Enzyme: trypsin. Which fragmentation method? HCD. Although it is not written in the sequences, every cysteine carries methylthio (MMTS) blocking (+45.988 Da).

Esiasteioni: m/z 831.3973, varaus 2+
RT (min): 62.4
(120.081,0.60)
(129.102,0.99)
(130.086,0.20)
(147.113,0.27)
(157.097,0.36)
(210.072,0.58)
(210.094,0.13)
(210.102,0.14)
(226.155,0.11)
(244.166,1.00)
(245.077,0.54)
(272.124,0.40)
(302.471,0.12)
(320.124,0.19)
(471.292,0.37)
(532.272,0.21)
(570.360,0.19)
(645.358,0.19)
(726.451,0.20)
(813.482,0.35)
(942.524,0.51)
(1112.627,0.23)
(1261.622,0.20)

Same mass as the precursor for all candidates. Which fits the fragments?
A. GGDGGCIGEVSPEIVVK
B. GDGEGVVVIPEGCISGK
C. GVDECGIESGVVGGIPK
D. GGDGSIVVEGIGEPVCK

Final answer: C, GVDECGIESGVVGGIPK. b and y ions matched to peaks: 1 for A, 1 for B, 11 for C and 1 for D.

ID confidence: 99%
Ions assigned:
ion	m/z
a2	129.102
y1-NH3	130.086
y1	147.113
b2	157.097
y2-H2O	226.155
y2	244.166
int DE	245.077
b3	272.124
y5	471.292
y6	570.360
y8	726.451
y9	813.482
y10	942.524
y12	1112.627
y13	1261.622